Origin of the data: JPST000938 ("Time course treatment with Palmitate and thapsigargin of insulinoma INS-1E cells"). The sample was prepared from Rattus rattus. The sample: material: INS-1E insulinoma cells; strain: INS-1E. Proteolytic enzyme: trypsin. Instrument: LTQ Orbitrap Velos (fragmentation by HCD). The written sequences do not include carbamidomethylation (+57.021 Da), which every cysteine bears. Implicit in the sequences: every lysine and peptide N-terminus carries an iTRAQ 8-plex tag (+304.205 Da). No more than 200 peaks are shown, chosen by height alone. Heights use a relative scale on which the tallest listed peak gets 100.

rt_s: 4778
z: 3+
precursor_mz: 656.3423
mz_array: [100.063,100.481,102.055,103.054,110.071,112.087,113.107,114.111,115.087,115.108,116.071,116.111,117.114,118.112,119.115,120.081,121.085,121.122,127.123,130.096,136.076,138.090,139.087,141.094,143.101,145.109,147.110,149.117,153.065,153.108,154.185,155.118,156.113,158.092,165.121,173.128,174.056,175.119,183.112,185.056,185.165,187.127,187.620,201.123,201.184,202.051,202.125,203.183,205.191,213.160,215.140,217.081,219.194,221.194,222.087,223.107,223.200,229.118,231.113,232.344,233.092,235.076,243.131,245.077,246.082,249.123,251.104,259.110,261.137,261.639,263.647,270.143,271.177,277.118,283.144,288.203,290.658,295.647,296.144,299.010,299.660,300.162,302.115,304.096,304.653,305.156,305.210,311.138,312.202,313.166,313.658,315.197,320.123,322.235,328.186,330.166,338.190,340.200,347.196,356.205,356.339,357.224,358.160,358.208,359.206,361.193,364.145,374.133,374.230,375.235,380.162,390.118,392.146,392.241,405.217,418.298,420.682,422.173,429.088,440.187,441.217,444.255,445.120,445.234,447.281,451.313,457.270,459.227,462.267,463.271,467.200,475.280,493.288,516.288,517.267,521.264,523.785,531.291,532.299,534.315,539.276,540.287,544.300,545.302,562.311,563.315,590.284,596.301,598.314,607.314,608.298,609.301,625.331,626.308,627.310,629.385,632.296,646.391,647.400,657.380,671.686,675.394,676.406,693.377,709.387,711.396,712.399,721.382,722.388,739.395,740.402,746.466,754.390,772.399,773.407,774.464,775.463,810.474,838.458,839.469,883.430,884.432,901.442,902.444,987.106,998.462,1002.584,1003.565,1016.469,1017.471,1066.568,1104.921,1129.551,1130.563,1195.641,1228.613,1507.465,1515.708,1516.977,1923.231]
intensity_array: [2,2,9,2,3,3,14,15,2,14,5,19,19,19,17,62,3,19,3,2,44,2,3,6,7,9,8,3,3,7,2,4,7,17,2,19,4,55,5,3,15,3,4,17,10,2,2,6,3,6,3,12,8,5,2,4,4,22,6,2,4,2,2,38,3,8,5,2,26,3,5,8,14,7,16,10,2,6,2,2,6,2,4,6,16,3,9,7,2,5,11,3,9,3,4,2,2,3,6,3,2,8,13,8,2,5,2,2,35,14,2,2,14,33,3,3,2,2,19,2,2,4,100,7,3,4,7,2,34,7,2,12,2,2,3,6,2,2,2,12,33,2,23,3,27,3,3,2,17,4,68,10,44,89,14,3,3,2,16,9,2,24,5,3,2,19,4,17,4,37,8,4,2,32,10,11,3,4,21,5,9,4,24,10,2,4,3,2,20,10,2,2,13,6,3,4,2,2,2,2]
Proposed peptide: SM(+15.99)SLVLDEFYSSLR
Confidence in the match: near certain, 99%
Mods: oxidation on M2; Elemental formula: C80[13C]7H139N20[15N]O28S; Calculated mass: 1966.0024 Da; Precursor error: +1.3 ppm; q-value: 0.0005; Observed mass: 1966.005 Da
Assignments: 102.06: immonium E | 112.09: immonium R-NH3 | 113.11: tag reporter | 114.11: tag reporter | 115.11: tag reporter | 116.11: tag reporter | 117.11: tag reporter | 118.11: tag reporter | 119.12: tag reporter | 121.12: tag reporter | 136.08: immonium Y | 158.09: y1-NH3 | 173.13: int(SL-CO) | 175.12: y1 | 183.11: int(SL-H2O) | 185.17: int(LV-CO) | 201.12: int(SL) | 202.13: int(SL) isotope | 213.16: int(LV) | 217.08: int(DE-CO) | 223.11: int(YS-CO) | 229.12: int(LD) | 233.09: int(YS-H2O) | 235.08: int(M(+15.99)S) | 245.08: int(DE) | 246.08: int(DE) isotope | 249.12: int(EF-CO) | 251.10: int(YS) | 259.11: int(EF-H2O) | 271.18: y2-NH3 | 277.12: int(EF) | 283.14: int(FY-CO) | 288.20: y2 | 304.65: y5-NH3^2+ | 305.16: y5-NH3^2+ isotope | 305.21: tag ion | 311.14: int(FY) | 313.17: y5^2+ | 328.19: int(VLD) | 357.22: y3-H2O | 358.16: int(LDE) | 358.21: y3-NH3 | 359.21: y3-NH3 isotope | 374.13: int(DEF-H2O) | 392.15: int(DEF) | 392.24: b1 | 422.17: int(EFY-H2O) | 440.19: int(EFY) | 444.26: y4-H2O | 445.23: y4-NH3 | 462.27: y4 | 463.27: y4 isotope | 475.28: b2-CH4SO | 521.26: b2-H2O | 539.28: b2 | 540.29: b2 isotope | 562.31: b3-CH4SO | 563.32: b3-CH4SO isotope | 598.31: a3 | 607.31: y5-H2O | 608.30: b3-H2O | 609.30: b3-H2O isotope | 625.33: y5 | 626.31: b3 | 627.31: b3 isotope | 675.39: b4-CH4SO | 676.41: b4-CH4SO isotope | 711.40: a4 | 712.40: a4 isotope | 721.38: b4-H2O | 722.39: b4-H2O isotope | 739.40: b4 | 740.40: b4 isotope | 754.39: y6-H2O | 772.40: y6 | 773.41: y6 isotope | 774.46: b5-CH4SO | 775.46: b5-CH4SO isotope | 810.47: a5 | 838.46: b5 | 839.47: b5 isotope | 883.43: y7-H2O | 884.43: y7-H2O isotope | 901.44: y7 | 902.44: y7 isotope | 998.46: y8-H2O | 1002.58: b7-CH4SO | 1016.47: y8 | 1017.47: y8 isotope | 1066.57: b7 | 1129.55: y9 | 1130.56: y9 isotope | 1228.61: y10